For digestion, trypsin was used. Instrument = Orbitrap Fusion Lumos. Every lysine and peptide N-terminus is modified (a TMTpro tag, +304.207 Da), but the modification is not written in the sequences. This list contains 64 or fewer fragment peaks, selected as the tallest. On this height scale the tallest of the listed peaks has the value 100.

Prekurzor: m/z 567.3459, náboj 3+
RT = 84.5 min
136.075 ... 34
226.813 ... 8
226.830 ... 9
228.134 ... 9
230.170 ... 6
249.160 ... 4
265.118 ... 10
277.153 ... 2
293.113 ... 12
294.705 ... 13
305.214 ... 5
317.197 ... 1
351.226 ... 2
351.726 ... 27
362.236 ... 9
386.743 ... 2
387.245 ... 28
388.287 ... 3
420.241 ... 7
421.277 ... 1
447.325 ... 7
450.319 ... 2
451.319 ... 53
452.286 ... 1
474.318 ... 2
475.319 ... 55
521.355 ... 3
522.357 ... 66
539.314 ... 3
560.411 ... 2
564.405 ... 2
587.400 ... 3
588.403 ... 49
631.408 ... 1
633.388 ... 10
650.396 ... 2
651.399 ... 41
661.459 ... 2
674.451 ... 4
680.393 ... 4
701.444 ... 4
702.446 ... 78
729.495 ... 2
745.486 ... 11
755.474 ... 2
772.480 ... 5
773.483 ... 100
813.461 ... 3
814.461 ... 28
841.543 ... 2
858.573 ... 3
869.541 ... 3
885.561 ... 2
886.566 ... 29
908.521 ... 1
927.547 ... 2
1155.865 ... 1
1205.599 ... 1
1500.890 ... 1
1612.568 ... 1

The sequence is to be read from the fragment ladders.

Precursor m/z 567.3459, charge 3+, neutral mass 1699.016 Da.

Series: y; read from: C-terminus; start: water plus a proton (19.018):
y1 451.319: +432.301 = K(+304.21)
y2 522.357: +71.038 = A
y3 651.399: +129.042 = E
y4 814.461: +163.062 = Y
y5 927.547: +113.086 = L/I
Interval from the last y ion to the full peptide (MH+): 772.48 = a gap, left open

The b series goes from the N-terminus, and its starting value is a proton (1.007):
b1 362.236: +361.229 = G with the terminal +304.21
b2 475.319: +113.083 = L/I
b3 588.403: +113.084 = L/I
b4 702.446: +114.043 = N
b5 773.483: +71.037 = A
b6 886.566: +113.083 = L/I

GILNALYEAK is the matched peptide, and its calculated mass is 1699.017 Da. The steps do not tell L from I, so the letters chosen there are not shown by the ladders.

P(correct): 0.99
Identified fragments:
136.08: Y immonium
228.13: internal-LN
249.16: internal-LY-28
265.12: internal-YE-28
277.15: internal-LY
293.11: internal-YE
305.21: cleaved tag
317.20: y3-18^2
362.24: b1
447.33: a2
451.32: y1
475.32: b2
522.36: y2
560.41: a3
588.40: b3
633.39: y3-18
651.40: y3
674.45: a4
702.45: b4
745.49: a5
755.47: b5-18
773.48: b5
814.46: y4
858.57: a6
869.54: b6-17
886.57: b6
927.55: y5